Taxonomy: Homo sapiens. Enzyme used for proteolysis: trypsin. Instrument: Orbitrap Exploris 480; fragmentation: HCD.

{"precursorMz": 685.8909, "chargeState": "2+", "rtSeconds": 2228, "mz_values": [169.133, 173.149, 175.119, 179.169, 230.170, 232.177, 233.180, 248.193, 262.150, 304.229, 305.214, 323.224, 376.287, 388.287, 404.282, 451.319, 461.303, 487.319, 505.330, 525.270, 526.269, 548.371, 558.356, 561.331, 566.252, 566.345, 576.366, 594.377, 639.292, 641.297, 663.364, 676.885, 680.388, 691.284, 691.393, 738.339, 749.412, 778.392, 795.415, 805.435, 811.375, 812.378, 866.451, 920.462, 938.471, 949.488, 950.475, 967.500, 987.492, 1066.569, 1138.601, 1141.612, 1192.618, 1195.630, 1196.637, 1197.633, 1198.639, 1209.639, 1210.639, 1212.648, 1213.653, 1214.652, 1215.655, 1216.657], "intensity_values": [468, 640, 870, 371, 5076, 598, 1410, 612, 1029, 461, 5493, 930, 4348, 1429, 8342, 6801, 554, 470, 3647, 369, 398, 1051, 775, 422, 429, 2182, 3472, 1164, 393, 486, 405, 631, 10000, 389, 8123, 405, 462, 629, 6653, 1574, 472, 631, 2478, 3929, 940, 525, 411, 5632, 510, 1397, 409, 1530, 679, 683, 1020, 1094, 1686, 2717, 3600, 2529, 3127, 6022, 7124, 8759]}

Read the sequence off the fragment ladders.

The 2+ precursor at m/z 685.8909 corresponds to a neutral mass of 1369.767 Da.

For the y series, read from the C-terminus and start from water plus a proton (19.018):
y1 451.319: +432.301 = K(+304.21)
y2 566.345: +115.026 = D
y3 680.388: +114.043 = N
y4 795.415: +115.027 = tentatively D
y5 866.451: +71.036 = A
y6 967.500: +101.049 = T
Subtracting the last y ion from MH+: 403.27 = V with the terminal +304.21

b ladder as read from the N-terminus, with a proton (1.007) as the base:
b1 404.282: +403.275 = V with the terminal +304.21
b2 505.330: +101.048 = T
b3 576.366: +71.036 = A
b4 691.393: +115.027 = tentatively D
b5 805.435: +114.042 = N
b6 920.462: +115.027 = D
Step from the last b ion to MH+ less water: 432.30 = K(+304.21)

Combined: (tmtpro)-VTA<gap 115.027>NDK(tmtpro). These steps give only the mass of each gap.

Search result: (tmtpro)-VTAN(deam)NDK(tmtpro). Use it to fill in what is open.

115.027 Da is N(deam), whose residues add up to 115.027.
Calculated mass 1369.770 Da; observed 1369.767 Da.

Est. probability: 99%
Matched peaks: 451.319 y1; 566.345 y2; 680.388 y3; 795.415 y4; 866.451 y5; 967.500 y6; 404.282 b1; 505.330 b2; 576.366 b3; 691.393 b4; 805.435 b5; 920.462 b6; 663.364 y3-NH3; 778.392 y4-NH3; 949.488 y6-H2O; 950.475 y6-NH3; 487.319 b2-H2O; 558.356 b3-H2O; 376.287 a1; 548.371 a3; 676.885 prec-H2O(2+); 305.214 intact tag